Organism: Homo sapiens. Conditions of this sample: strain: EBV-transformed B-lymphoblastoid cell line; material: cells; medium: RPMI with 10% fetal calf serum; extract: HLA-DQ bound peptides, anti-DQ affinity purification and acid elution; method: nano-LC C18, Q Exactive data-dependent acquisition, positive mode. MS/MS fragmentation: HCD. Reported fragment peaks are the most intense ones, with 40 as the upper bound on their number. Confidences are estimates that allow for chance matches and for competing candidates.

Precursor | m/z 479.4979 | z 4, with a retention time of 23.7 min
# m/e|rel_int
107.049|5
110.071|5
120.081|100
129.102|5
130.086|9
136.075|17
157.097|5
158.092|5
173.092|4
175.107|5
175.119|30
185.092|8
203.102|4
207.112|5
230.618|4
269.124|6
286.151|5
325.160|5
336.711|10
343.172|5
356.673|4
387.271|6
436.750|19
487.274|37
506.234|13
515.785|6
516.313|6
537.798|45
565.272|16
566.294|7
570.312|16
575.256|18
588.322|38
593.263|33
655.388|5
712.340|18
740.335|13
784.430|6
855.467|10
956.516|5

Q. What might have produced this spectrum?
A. ERGYSFTTTAEREIVR (confidence 99%)

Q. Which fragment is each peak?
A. 120.081 Imm-F, 136.075 Imm-Y, 158.092 y1-NH3, 173.092 int(TA), 175.107 int(TT-CO), 175.119 y1, 185.092 int(TT-H2O), 203.102 int(TT), 269.124 b2-NH3, 286.151 b2, 325.160 b3-H2O, 336.711 y5++, 343.172 b3, 387.271 y3, 436.750 y7++, 487.274 y8++, 506.234 b4, 516.313 y4, 537.798 y9++, 565.272 a5, 575.256 b5-H2O, 588.322 y10++, 593.263 b5, 655.388 y5-NH3, 712.340 a6, 740.335 b6, 784.430 y6-NH3, 855.467 y7-NH3, 956.516 y8-NH3

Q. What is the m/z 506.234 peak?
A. The peak at m/z 506.234 is the ion b4, which here means the first 4 residues (ERGY), charge 1+.

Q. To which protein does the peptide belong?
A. Actin, cytoplasmic 2 (ACTG1, P63261), residues 195 to 210 (not unique: other genes encoding it, 1).